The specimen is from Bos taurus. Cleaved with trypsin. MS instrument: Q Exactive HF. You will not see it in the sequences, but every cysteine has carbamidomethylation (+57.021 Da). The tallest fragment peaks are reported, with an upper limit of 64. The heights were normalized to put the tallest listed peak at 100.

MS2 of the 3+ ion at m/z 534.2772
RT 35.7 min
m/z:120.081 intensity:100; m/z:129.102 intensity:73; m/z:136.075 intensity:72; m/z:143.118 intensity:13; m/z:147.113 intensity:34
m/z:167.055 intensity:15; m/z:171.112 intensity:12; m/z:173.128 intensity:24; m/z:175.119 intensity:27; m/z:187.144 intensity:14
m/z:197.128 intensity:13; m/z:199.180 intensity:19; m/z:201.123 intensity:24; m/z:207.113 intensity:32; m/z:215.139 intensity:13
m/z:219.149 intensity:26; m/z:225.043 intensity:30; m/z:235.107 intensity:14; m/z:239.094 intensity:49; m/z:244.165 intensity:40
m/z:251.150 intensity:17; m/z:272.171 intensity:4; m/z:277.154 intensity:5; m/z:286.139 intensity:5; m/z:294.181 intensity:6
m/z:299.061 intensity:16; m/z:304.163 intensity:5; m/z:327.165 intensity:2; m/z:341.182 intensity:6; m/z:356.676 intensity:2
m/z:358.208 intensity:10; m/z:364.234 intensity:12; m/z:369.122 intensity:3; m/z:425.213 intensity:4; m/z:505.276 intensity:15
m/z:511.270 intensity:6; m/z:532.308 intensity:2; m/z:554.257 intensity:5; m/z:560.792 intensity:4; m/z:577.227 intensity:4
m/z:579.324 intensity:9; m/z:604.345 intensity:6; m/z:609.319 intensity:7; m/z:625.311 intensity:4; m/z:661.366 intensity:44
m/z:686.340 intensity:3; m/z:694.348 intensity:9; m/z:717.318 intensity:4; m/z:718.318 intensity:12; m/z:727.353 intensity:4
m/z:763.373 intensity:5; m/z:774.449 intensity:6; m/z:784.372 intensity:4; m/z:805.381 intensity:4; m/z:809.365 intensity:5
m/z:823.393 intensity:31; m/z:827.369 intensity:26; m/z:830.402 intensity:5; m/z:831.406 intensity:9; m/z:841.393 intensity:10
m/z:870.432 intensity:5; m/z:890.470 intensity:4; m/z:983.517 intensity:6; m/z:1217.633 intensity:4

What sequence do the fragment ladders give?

Charge 3+ and m/z 534.2772 put the neutral mass of the precursor at 1599.810 Da.

y series, C-terminal end first, starting from the mass of water plus a proton (19.018):
y1 147.113: +128.095 = K
y2 244.165: +97.052 = P
y3 358.208: +114.043 = N
y4 505.276: +147.068 = F
y5 604.345: +99.069 = V
y6 661.366: +57.021 = G
y7 774.449: +113.083 = L/I
Intact peptide (MH+) less the final y ion: 826.37 = residues not identified by this step

b ladder (N-terminus first), start = proton (1.007):
b2 251.150: +250.143 = possibly H + L/I
b3 364.234: +113.084 = L/I
b4 511.270: +147.036 = M(+15.99)
b5 625.311: +114.041 = N
b7 827.369: +202.058 = possibly A + M, or D + S

That gives <250.143>LM[+15.9949]N<202.058>LGVFNPK; these steps do not settle the rest. Each L may be isoleucine.

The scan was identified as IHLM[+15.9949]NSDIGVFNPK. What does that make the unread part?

250.143 Da is IH, whose residues add up to 250.143.
202.058 Da is SD, whose residues add up to 202.059.
Whole peptide: calculated 1599.808 Da, measured 1599.810.

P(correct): 0.99
Annotated peaks:
147.113: y1
244.165: y2
358.208: y3
505.276: y4
604.345: y5
661.366: y6
774.449: y7
251.150: b2
364.234: b3
511.270: b4
625.311: b5
356.676: b6^2+
827.369: b7
129.102: y1-H2O
341.182: y3-NH3
763.373: b7-CH4SO
809.365: b7-H2O
286.139: int. DIG
304.163: int. GVF
120.081: immonium F